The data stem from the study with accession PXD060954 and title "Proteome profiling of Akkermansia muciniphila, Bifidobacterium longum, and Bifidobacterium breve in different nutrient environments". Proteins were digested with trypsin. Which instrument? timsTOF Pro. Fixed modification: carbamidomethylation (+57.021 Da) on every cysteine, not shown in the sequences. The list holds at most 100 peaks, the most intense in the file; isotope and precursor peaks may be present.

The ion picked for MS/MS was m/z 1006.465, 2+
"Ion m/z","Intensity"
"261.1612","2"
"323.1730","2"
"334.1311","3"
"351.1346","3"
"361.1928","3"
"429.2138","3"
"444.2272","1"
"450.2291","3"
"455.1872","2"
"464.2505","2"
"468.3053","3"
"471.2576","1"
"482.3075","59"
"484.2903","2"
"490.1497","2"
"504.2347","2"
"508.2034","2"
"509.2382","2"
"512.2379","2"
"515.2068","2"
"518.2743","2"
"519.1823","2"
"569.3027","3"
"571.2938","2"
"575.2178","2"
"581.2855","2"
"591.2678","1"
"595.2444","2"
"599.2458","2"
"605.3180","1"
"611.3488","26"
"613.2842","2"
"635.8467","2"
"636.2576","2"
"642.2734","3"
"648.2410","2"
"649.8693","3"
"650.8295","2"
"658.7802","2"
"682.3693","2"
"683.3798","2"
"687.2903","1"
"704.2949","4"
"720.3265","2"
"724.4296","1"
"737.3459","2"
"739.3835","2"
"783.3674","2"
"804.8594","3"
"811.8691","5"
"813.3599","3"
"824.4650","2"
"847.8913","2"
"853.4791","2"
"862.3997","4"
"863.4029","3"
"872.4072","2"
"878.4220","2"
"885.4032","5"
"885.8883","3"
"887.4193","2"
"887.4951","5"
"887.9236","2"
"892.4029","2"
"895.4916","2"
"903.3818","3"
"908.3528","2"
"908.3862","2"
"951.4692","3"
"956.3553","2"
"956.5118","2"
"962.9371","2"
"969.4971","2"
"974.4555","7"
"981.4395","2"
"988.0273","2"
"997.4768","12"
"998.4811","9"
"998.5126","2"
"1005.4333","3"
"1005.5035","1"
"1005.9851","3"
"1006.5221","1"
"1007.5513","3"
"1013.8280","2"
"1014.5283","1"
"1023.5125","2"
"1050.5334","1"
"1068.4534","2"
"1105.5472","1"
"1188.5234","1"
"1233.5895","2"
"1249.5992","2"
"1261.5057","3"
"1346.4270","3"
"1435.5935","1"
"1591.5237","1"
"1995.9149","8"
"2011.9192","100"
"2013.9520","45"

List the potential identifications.
#1 ELFGQM[+15.9949]GEGCYLEPPLR (high)

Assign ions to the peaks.
ion	m/z
precursor	2011.92
y4	482.31
y5	611.35
y15++	885.40
y14++	811.87
y7	887.50
b6-H2O	704.29
b4-H2O	429.21
y13++	783.37
y10	1233.59
b8	908.39
y6	724.43